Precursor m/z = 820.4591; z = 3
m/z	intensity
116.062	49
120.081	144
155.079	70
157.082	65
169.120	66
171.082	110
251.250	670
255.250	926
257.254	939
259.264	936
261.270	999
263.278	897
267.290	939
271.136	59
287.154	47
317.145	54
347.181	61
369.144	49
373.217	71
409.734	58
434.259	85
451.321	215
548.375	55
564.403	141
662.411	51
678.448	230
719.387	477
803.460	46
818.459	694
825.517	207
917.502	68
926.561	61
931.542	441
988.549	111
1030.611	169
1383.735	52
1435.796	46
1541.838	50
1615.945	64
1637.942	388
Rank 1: [+304.2071]-EVADVIVNSTSNTFNLK[+304.2071]
Est. probability: 0.99
Other contenders: none in contention
Chemical formula: C96[13C]14H181N23[15N]4O35; Precursor mass error: -0.4 ppm; Intensity explained: 26%; Residues whose order the peaks leave open: V2-D4, N8-N12
Fragment annotation:
116.062	49	?
120.081	144	F immonium
155.079	70	?
157.082	65	?
169.120	66	?
171.082	110	?
251.250	670	?
255.250	926	?
257.254	939	?
259.264	936	?
261.270	999	?
263.278	897	?
267.290	939	?
271.136	59	?
287.154	47	?
317.145	54	?
347.181	61	?
369.144	49	?
373.217	71	?
409.734	58	?
434.259	85	b1
451.321	215	y1
548.375	55	?
564.403	141	y2
662.411	51	?
678.448	230	y3
719.387	477	b4
803.460	46	?
818.459	694	b5
825.517	207	y4
917.502	68	?
926.561	61	y5
931.542	441	b6
988.549	111	?
1030.611	169	b7
1383.735	52	?
1435.796	46	?
1541.838	50	?
1615.945	64	?
1637.942	388	?

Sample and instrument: The analysed material came from Cricetulus griseus. Sample details: run type: fraction series; strain: CHO-K1 GS; material: cells; extract: tryptic peptides, high pH reversed-phase fraction; fraction: fraction 3. Proteins were proteolysed with trypsin. Instrument: timsTOF Pro.